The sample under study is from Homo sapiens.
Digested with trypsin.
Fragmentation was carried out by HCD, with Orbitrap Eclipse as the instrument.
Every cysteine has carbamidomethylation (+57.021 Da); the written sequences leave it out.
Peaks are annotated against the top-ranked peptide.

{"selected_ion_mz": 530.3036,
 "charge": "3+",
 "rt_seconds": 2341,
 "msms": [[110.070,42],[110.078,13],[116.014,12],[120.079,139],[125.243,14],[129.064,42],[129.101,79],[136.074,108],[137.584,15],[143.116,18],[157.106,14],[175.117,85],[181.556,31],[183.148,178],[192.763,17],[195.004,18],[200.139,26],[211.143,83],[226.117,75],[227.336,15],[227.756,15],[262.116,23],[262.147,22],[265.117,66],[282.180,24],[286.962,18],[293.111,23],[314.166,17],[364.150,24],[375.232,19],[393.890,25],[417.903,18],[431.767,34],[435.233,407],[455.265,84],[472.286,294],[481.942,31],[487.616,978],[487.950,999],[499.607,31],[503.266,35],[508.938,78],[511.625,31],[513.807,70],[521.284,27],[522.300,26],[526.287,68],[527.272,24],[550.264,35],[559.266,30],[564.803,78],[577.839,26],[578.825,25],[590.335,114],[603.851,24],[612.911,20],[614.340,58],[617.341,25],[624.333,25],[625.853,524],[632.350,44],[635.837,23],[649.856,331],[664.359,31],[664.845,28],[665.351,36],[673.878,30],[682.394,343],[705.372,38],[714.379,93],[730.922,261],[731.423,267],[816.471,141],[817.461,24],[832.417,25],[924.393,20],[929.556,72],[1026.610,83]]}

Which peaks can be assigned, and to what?
* 175.117 = y1 +R
* 435.233 = y3 +PY
* 550.264 = y4 +D
* 526.287 = y8 2+
* 590.335 = y9 2+ +K
* 625.853 = y10 2+ +A
* 682.394 = y11 2+ +L
* 455.265 = y11 3+
* 730.922 = y12 2+ +P
* 487.616 = y12 3+
* 129.064 = b2 +GA
* 226.117 = b3 +P
* 577.839 = b11 2+
* 617.341 = y10-NH3 2+
* 673.878 = y11-NH3 2+
* 282.180 = int(APL)
* 120.079 = imm(F)
* 136.074 = imm(Y)
* 487.950 = y12 3+ isotope
* 731.423 = y12 2+ isotope

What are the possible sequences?
GAPLAKVVFRDPYR
Certainty: confident
Alternative assignments: -